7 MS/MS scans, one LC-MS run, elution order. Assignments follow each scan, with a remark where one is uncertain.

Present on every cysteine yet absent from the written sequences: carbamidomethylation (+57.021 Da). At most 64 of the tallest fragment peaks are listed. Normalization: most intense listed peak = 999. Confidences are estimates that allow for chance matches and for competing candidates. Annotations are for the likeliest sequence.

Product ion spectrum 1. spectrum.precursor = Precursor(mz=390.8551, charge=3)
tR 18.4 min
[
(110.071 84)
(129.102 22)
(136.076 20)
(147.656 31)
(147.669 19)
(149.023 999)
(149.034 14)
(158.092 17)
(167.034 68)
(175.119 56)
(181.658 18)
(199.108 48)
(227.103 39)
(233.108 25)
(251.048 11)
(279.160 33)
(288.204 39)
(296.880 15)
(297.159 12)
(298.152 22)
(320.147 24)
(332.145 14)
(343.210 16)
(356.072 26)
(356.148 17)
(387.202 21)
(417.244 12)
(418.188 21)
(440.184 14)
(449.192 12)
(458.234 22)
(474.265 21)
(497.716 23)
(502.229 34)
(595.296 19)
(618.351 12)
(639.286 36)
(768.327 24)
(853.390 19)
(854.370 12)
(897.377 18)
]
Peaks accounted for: -
Peptide: none found

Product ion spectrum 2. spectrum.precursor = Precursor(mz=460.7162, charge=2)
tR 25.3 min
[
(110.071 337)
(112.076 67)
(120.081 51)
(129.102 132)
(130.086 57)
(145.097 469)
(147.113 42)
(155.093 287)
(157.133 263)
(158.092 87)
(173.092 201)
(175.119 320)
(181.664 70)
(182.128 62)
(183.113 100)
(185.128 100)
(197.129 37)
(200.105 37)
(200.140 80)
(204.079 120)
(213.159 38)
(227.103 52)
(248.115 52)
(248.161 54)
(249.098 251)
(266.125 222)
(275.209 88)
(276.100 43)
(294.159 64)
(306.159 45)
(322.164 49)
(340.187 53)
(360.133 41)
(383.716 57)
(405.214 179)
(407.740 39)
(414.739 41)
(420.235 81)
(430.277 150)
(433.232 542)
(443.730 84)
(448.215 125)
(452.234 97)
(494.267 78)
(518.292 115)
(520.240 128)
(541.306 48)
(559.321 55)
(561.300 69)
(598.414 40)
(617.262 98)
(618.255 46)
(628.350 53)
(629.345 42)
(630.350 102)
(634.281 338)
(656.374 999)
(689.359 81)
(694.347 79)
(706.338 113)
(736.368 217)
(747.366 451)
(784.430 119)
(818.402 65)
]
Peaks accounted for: 175.119 (y1+ +R), 448.215 (y4+ +SAD), 561.300 (y5+ +L), 689.359 (y6+ +Q), 360.133 (b3+ +CAQ), 158.092 (y1-NH3+), 204.079 (a2+)
Peptide: CAQLSADR
Confidence in the match: 0.75
Likely co-fragmented peptide: TALNDTER [z=2] - 173.092 (b2+), 520.240 (y4+), 634.281 (y5+), 747.366 (y6+), 818.402 (y7+)

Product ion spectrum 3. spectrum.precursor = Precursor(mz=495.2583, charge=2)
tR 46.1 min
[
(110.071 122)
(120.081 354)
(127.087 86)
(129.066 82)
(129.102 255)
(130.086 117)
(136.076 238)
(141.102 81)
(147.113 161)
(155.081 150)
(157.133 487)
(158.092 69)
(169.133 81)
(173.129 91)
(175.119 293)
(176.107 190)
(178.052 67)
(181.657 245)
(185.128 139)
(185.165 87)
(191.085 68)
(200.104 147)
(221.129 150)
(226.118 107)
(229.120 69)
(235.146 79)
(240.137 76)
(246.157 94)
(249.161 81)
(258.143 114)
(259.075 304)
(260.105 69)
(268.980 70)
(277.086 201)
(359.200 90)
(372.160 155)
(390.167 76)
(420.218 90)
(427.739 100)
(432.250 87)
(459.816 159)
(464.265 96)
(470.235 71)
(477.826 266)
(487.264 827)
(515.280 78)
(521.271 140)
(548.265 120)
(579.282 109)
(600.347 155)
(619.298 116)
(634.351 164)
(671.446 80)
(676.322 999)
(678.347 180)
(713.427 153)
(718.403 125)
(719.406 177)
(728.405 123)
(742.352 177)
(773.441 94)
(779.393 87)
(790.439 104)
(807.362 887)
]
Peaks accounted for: 175.119 (y1+ +R), 487.264 (y5+), 600.347 (y6+ +I), 713.427 (y7+ +L), 277.086 (b2+ +EM[Oxidation]), 390.167 (b3+ +L), 158.092 (y1-NH3+), 470.235 (y5-NH3+), 259.075 (b2-H2O+), 372.160 (b3-H2O+), 226.118 (PAG internal)
Peptide: EM[Oxidation]LIPAGSR
Confidence in the match: 0.75

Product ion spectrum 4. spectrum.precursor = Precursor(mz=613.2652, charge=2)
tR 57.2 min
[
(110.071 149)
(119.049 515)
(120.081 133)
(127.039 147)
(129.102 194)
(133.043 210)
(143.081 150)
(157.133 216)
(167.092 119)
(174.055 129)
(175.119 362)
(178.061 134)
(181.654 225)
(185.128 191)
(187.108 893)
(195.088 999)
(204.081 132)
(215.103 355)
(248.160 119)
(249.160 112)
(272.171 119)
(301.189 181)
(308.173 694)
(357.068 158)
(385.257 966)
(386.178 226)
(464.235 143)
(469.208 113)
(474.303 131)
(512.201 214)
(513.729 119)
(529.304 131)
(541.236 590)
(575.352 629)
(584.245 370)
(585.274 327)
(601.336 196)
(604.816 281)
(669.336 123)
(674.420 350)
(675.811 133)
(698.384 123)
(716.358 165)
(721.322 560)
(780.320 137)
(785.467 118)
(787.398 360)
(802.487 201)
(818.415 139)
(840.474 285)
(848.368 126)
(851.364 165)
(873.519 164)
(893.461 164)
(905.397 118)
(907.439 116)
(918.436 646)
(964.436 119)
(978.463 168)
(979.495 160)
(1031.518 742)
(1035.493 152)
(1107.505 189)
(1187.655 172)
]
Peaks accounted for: -
Peptide: unknown
Seems to contain ions of: GHLMADTDPLR [z=2] - 175.119 (y1+), 195.088 (b2+), 308.173 (b3+), 385.257 (y3+), 716.358 (y6+), 787.398 (y7+), 918.436 (y8+), 1031.518 (y9+)

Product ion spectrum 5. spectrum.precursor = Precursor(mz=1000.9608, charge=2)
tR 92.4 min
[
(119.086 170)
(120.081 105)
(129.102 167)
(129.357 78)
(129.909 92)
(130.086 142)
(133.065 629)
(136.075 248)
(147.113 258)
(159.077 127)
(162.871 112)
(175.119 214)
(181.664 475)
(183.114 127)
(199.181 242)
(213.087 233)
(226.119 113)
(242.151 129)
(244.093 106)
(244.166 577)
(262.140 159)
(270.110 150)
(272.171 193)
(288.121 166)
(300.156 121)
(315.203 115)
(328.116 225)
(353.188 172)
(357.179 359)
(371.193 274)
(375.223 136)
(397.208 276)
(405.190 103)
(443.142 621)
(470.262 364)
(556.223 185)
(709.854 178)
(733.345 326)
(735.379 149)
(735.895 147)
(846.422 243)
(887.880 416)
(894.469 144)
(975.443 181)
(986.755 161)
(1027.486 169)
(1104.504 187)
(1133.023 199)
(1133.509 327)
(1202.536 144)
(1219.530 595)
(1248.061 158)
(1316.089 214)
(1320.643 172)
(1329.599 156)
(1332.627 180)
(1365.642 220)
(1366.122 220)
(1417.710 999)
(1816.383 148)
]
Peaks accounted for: 147.113 (y1+ +K), 262.140 (y2+ +D), 375.223 (y3+ +L), 733.345 (y6+ +NED), 846.422 (y7+ +L), 1104.504 (y9+ +EE), 1219.530 (y10+ +D), 1332.627 (y11+ +I), 887.880 (y15++), 129.102 (y1-H2O+), 130.086 (y1-NH3+), 199.181 (a2+), 328.116 (PDD internal), 357.179 (ELN internal), 443.142 (PDDD internal), 556.223 (PDDDI internal)
Peptide: ILPDDDIDEELNEDLDK
Confidence in the match: 0.99
Explained intensity: 32%; Bonds covered: 9 of 16; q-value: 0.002; Protein: Sec translocon accessory complex subunit YajC (yajC, P9WL75); Organism: Mycobacterium tuberculosis

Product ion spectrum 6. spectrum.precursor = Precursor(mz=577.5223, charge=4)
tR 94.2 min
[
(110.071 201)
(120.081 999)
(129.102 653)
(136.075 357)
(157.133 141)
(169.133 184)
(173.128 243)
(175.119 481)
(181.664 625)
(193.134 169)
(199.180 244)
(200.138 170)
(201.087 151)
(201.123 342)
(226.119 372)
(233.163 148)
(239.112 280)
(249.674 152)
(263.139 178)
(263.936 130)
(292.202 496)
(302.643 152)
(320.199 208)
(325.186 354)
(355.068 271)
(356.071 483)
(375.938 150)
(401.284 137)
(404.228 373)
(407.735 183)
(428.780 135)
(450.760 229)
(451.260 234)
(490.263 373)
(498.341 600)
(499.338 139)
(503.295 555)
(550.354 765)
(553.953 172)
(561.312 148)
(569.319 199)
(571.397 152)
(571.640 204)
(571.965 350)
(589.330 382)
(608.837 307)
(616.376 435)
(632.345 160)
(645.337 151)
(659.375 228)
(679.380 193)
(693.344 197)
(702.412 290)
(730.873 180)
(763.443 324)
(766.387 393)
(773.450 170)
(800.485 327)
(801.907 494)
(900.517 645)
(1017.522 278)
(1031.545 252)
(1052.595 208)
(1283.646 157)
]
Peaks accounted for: -
Peptide: none found

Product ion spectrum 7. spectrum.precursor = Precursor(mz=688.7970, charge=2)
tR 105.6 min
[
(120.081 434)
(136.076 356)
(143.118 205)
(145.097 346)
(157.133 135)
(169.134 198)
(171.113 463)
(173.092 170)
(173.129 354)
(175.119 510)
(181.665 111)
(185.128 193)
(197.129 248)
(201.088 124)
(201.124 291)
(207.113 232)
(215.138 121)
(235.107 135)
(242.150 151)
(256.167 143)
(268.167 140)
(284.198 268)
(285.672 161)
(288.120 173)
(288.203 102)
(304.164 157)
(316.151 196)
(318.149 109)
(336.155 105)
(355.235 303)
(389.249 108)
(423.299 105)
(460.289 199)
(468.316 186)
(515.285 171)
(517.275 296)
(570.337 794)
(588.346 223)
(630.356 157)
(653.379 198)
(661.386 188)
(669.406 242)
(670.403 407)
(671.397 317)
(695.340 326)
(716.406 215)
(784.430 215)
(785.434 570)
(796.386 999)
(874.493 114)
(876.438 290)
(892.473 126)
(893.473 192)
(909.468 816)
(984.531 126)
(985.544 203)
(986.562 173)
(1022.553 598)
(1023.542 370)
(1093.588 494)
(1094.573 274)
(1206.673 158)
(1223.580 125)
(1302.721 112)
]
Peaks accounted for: -
Peptide: none found
Seems to contain ions of: VAAAGFDTMLVTVDVPVAGAR [z=3] - 171.113 (b2+), 175.119 (y1+), 242.150 (b3+), 517.275 (b6+), 570.337 (y6+), 669.406 (y7+), 784.430 (y8+)

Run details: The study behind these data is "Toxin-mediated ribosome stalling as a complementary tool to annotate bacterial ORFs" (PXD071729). Sample origin: Mycobacterium tuberculosis H37Rv. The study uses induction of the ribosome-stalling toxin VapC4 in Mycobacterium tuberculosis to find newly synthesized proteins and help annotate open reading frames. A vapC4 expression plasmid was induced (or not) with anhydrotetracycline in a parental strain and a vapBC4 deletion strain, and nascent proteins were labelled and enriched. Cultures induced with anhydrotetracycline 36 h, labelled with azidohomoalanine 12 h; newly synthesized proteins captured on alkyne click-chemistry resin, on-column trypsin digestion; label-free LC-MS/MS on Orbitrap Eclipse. Peptides were generated by digestion with trypsin. Tandem mass spectra were obtained on Orbitrap Eclipse.